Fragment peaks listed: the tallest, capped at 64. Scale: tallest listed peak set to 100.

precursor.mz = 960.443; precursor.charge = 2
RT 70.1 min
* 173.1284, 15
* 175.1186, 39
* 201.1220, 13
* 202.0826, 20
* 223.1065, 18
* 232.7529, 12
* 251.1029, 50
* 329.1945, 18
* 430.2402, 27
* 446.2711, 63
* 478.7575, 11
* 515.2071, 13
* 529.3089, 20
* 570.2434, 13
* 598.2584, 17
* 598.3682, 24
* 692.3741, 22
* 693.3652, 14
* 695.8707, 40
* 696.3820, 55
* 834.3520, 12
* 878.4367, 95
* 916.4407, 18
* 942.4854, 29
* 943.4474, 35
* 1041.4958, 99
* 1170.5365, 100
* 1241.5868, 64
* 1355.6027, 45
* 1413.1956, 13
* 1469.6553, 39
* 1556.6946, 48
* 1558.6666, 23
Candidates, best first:
#1 YSISNNAEYGEYVTGPR: secure, 99%
Modifications: none | Explained intensity: 65% | Bond coverage: 13 of 16 | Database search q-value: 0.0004 | Source protein: Ketol-acid reductoisomerase (NADP(+)) (ilvC, Q1LPX7) | Species: Cupriavidus metallidurans | Precursor neutral mass: 1918.871 Da
Ions assigned:
175.1186: y1 +R
329.1945: y3 +GP
430.2402: y4 +T
529.3089: y5 +V
692.3741: y6 +Y
878.4367: y8 +GE
1041.4958: y9 +Y
1170.5365: y10 +E
1241.5868: y11 +A
1355.6027: y12 +N
1469.6553: y13 +N
1556.6946: y14 +S
251.1029: b2 +YS
223.1065: a2
173.1284: int SI-CO
201.1220: int SI
202.0826: int SN

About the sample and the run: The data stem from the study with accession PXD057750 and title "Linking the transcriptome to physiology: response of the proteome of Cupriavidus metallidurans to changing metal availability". In terms of species, the sample is from Cupriavidus metallidurans CH34. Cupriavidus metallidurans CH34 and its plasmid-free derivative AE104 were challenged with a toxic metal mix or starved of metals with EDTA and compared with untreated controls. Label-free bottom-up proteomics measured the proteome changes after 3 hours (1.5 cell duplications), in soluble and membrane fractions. Conditions of this sample: medium: Tris-buffered mineral salt medium with sodium gluconate. Digest: trypsin. Acquisition: HCD on Orbitrap Exploris 480.